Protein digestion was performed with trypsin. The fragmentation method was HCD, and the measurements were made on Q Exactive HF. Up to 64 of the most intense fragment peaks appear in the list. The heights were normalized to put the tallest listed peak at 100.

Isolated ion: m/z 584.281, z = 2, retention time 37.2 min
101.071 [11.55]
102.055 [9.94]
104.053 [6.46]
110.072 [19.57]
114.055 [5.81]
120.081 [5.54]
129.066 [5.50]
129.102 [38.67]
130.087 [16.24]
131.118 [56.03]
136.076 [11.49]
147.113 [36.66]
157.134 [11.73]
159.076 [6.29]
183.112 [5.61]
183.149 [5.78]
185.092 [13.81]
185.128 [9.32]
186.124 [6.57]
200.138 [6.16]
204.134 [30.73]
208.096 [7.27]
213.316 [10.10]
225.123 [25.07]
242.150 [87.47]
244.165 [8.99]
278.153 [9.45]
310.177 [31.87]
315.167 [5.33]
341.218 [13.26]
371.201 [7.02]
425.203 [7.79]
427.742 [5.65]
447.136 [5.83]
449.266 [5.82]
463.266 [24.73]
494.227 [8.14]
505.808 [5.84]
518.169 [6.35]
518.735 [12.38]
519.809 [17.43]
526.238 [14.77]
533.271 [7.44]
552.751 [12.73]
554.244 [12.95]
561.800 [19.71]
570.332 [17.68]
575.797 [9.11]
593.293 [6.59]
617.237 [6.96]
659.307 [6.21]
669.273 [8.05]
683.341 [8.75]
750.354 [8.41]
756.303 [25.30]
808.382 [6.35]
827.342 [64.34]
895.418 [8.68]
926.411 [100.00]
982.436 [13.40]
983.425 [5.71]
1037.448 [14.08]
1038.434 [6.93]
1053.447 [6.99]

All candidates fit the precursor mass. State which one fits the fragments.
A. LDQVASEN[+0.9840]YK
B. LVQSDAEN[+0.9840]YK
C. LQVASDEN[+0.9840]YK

Answer: C
How many b and y ions match? 4 for A, 6 for B and 10 for C.

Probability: 99%
Fragment assignments: y1 at 147.113, y2 at 310.177, y3 at 425.203, y4 at 554.244, y5 at 669.273, y6 at 756.303, y7 at 827.342, y8 at 926.411, b2 at 242.150, b3 at 341.218, y1-18 at 129.102, y1-17 at 130.087, y9-17 at 1037.448, y9-18^2 at 518.735, b2-17 at 225.123, int. AS at 159.076, int. SDEN[+0.9840] at 447.136, imm Q at 101.071, imm E at 102.055, imm Y at 136.076